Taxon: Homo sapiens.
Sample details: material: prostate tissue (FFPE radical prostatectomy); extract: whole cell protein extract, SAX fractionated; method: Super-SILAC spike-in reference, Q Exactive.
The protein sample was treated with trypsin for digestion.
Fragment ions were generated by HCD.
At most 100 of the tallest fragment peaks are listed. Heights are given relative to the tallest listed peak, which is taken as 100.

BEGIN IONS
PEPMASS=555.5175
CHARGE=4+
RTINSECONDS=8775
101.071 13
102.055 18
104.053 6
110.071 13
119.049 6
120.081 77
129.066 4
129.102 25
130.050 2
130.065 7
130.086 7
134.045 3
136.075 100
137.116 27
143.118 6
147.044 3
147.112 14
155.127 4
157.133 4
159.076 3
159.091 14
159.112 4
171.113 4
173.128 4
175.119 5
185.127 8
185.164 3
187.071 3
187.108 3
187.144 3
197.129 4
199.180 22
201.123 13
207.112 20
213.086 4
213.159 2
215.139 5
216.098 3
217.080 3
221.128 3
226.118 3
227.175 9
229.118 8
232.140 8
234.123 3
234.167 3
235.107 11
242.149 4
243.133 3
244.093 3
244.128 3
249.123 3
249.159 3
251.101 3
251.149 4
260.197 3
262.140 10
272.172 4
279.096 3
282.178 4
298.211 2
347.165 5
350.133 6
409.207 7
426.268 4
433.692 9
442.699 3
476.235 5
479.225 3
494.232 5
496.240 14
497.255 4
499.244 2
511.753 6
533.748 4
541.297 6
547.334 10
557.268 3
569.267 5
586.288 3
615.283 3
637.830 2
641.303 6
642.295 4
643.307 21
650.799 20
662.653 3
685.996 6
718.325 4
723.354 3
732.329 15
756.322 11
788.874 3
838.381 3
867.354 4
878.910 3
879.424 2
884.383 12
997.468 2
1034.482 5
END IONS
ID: YADLSHNRLN(deam)DYIFSFDK, probability 0.70; else YADLSHN(deam)RLNDYIFSFDK, probability 0.30
Species: Homo sapiens | Neutral mass: 2218.041 Da
Peak assignments, assuming the first: 136.075 (imm Y), 120.081 (imm F), 129.102 (y1-H2O), 643.307 (y5), 650.799 (b11++), 207.112 (a2), 732.329 (b12++), 496.240 (y4), 147.112 (y1), 201.123 (internal-LS), 110.071 (imm H), 235.107 (b2), 262.140 (y2), 229.118 (internal-DL), 409.207 (y3), 130.086 (y1-NH3), 350.133 (b3), 685.996 (y17+++), 1034.482 (y8), 173.128 (internal-LS-CO), 279.096 (internal-DY), 878.910 (y14++), 244.128 (y2-H2O), 187.071 (internal-AD), 479.225 (b8++), 251.101 (internal-DY-CO), 788.874 (b13++), 159.076 (internal-AD-CO), 557.268 (y13+++)